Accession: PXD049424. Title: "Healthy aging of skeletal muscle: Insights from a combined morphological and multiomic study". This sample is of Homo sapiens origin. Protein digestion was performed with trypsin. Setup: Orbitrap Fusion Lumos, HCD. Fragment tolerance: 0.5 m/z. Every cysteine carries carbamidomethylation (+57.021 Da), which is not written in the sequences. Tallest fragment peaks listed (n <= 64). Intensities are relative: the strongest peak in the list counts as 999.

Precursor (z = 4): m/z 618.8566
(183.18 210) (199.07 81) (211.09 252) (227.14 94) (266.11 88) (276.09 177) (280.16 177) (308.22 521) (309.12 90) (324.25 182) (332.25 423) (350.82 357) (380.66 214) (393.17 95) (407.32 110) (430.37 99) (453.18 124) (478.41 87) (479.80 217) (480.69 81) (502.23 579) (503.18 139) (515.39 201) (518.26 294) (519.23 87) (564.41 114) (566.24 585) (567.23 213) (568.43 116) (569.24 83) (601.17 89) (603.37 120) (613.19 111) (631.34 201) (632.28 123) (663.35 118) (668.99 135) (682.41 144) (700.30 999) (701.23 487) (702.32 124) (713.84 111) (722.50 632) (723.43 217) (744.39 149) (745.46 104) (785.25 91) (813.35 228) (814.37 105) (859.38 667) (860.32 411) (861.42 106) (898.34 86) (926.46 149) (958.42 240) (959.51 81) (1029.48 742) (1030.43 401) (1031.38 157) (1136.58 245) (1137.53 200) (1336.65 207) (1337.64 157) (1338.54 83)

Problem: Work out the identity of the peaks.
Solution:
  276.09 y2 +EK
  502.23 y4 +PE
  700.30 y6 +PT
  350.82 y6++
  813.35 y7 +L
  407.32 y7++
  926.46 y8 +L
  1136.58 y10 +PL
  722.50 y13++ +PPI
  453.18 b4
  566.24 b5 +I
  663.35 b6 +P
  332.25 b6++
  859.38 b8 +PV
  958.42 b9 +V
  1029.48 b10 +A
  1336.65 b13 +PPI
  668.99 b13++
  603.37 y5 or b12-H2O++
  503.18 y4 isotope
  567.23 b5 isotope
  701.23 y6 isotope
  814.37 y7 isotope
  860.32 b8 isotope
  959.51 b9 isotope
  1030.43 b10 isotope
  1137.53 y10 isotope
  1337.64 b13 isotope

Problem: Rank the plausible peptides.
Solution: PPEEIPPVVAPPIPLLLPTPEEK
Match confidence: 0.99

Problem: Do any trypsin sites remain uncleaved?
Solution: None present.